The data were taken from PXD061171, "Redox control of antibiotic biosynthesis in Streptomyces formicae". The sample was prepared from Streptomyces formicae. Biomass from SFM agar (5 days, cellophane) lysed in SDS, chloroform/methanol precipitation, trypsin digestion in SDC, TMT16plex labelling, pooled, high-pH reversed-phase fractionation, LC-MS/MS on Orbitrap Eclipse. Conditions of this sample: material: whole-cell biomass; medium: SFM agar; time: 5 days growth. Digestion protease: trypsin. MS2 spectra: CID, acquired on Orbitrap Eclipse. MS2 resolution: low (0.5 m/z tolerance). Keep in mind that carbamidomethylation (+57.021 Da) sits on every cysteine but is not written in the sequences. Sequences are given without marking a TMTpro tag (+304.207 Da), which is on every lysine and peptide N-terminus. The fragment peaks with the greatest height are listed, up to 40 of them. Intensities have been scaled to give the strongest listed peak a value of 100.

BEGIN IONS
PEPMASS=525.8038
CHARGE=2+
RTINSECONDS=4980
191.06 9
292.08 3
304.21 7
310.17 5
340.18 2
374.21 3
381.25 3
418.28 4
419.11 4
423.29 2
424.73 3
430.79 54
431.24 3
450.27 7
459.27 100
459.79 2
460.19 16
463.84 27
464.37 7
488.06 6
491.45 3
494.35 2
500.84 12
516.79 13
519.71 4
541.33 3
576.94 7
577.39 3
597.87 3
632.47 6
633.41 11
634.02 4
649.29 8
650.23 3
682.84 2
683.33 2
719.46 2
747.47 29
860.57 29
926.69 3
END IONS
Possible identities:
  ITLDLGD (confident, 99%)
Monoisotopic mass: 1049.5929 Da | Error: +0.1 ppm | Explained intensity: 27% | Bond coverage: 4 of 6 | Protein match: PIG-L family deacetylase (KY5_0154c, A0A291Q0R6) | Taxon: Streptomyces formicae | Neutral mass: 1049.593 Da | Residues the ladder does not order: T2-L3, G6-D7
Peak identities: 191.06 (y2), 304.21 (y3), 633.41 (y6), 418.28 (b1), 632.47 (b3), 747.47 (b4), 860.57 (b5), 491.45 (a2), 516.79 (parent-H2O++)